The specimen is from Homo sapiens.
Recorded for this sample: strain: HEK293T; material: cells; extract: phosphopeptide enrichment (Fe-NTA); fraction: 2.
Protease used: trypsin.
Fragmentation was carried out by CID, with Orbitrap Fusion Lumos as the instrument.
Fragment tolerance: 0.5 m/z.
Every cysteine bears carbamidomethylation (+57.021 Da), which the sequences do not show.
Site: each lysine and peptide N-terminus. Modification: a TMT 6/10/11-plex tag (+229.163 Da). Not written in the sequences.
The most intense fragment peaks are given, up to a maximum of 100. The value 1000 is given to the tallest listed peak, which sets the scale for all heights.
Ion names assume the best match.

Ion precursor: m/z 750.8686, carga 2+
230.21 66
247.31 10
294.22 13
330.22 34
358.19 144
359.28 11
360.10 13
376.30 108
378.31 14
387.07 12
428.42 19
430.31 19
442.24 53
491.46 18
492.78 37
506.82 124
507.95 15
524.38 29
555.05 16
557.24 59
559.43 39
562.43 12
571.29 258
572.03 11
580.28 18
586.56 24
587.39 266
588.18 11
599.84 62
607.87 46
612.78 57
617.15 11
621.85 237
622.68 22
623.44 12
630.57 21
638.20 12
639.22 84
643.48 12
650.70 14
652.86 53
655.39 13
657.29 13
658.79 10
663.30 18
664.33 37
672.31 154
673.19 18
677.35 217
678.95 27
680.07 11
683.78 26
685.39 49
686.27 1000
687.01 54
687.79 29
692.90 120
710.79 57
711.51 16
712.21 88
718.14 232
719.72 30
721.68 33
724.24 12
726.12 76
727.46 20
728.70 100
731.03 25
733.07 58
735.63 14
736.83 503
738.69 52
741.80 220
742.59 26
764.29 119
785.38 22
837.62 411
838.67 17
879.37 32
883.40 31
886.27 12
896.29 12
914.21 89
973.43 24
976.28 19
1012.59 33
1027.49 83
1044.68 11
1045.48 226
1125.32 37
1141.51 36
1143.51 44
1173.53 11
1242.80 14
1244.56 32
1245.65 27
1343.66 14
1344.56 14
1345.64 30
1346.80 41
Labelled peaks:
  358.19 b1
  359.28 b1 M+1
  376.30 y1
  524.38 b3-H3PO4
  639.22 b4-H3PO4
  677.35 y4
  726.12 b5-H3PO4
  741.80 prec-H2O^2+
  764.29 y5
  879.37 y6
  1027.49 b8-H3PO4
  1045.48 y8-H3PO4
  1143.51 y8
Putative peptide: QPS(ph)DSSVDK
Certainty: 95%
Competing matches: n/a
Mods: phosphorylation on S3; Molecular formula: C54[13C]8H104N13[15N]2O25P; Monoisotopic mass: 1499.7274 Da; Share of listed intensity explained: 20%; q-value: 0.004; Protein: Huntingtin (HTT, P42858); Neutral mass: 1499.723 Da